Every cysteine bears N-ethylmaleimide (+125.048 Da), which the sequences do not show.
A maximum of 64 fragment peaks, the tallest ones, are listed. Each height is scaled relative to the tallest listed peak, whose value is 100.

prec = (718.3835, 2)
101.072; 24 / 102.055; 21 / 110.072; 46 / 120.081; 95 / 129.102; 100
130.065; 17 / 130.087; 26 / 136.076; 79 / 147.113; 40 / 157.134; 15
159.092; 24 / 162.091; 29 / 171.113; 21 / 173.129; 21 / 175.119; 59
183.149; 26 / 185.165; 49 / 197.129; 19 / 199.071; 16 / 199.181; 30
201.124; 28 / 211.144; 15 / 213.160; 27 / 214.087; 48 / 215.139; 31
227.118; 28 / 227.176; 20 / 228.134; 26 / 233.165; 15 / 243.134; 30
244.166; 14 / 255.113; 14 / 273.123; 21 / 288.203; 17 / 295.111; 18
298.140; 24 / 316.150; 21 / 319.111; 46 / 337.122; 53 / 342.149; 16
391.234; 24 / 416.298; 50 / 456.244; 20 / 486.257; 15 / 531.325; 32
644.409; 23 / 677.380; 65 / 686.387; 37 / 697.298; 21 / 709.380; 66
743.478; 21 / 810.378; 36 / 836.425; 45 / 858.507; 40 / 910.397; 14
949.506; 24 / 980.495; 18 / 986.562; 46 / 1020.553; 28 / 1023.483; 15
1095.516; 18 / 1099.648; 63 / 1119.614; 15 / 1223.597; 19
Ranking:
- [Acetyl]-FM[Oxidation]LQDVIDLRK: fairly confident, 85%
Modifications: acetylation on the N-terminus and oxidation on M2; Elemental formula: C64H106N16O19S; Calculated monoisotopic mass: 1434.7541 Da; Bonds covered: 8 of 10; Source protein: Eukaryotic translation initiation factor 4G1, isoform B (eIF4G1, A8DZ29); Position in protein: 1240-1250; Organism: Drosophila melanogaster
Annotation: 129.102 y1-H2O, 120.081 Imm-F, 709.380 p-H2O^2, 1099.648 y9, 337.122 b2, 416.298 y3, 986.562 y8, 319.111 b2-H2O, 858.507 y7, 147.113 y1, 686.387 p-CH4SO^2, 531.325 y4, 162.091 a1, 130.087 y1-NH3, 101.072 Imm-Q, 644.409 y5, 743.478 y6, 273.123 b2-CH4SO, 456.244 int(LQDV)

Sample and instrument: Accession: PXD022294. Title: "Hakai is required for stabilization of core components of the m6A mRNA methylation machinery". This sample is of Drosophila melanogaster origin. Sample details: strain: S2R+; material: cells; genotype: control knockdown (lacZ dsRNA). Protease: trypsin. Measured on Q Exactive Plus (HCD).